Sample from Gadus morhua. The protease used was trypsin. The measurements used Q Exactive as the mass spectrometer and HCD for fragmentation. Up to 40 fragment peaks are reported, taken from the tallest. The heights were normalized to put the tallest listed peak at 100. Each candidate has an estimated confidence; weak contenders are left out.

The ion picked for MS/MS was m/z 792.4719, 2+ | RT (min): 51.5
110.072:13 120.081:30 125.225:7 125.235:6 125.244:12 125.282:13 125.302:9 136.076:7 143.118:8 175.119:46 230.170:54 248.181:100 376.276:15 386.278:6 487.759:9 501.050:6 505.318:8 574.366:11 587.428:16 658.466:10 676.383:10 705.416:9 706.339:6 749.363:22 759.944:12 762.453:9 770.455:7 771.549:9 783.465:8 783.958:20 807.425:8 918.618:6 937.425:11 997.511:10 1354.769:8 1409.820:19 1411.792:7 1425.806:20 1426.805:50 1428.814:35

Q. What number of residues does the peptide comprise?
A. Peptide length = 9 residues.

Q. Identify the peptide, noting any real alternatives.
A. (tmt)-K(tmt)AIFTQFDR (firm, 99%)

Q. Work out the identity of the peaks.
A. 120.081 [Imm-F], 175.119 [y1], 230.170 [whole tag], 574.366 [b6^2], 587.428 [b1], 658.466 [b2], 705.416 [b8^2], 771.549 [b3], 783.465 [parent-H2O^2], 783.958 [parent-NH3^2], 918.618 [b4], 997.511 [y8], 1409.820 [b8]

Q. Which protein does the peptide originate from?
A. Flavin-containing monooxygenase (A0A8C4ZU48), residues 487 to 495; number of other genes with the same peptide: 4.

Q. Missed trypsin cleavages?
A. 1; cleavage was missed after K1.